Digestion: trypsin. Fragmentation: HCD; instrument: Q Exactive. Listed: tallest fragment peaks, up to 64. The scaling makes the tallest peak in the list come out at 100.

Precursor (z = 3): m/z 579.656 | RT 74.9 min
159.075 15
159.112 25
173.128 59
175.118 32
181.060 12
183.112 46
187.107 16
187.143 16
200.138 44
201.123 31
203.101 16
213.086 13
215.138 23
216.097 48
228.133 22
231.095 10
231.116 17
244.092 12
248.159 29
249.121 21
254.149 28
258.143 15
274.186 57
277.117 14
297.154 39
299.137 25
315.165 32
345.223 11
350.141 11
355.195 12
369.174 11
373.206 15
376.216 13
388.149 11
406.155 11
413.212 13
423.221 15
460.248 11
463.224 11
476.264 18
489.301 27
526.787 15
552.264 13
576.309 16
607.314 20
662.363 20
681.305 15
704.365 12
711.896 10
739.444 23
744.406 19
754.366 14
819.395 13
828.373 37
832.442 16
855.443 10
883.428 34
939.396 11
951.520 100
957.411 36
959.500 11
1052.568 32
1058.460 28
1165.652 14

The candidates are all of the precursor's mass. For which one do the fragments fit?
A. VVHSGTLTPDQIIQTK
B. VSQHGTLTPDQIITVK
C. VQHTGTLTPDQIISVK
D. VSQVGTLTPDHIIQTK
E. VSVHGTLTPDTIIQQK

Pick D, VSQVGTLTPDHIIQTK.

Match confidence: almost certain, 99%
Fragment assignments: y8 at 951.520; b3-H2O at 297.154; y9 at 1052.568; b3 at 315.165; y2 at 248.159; y4 at 489.301; a2 at 159.112; y6 at 739.444; y12++ at 662.363; y8++ at 476.264; b2 at 187.107; PDHII internal at 576.309; GTLT internal at 373.206; VGT internal at 258.143; y9++ at 526.787; y10 at 1165.652; y3 at 376.216; PDHIIQ internal at 704.365; PDHI internal at 463.224; y13++ at 711.896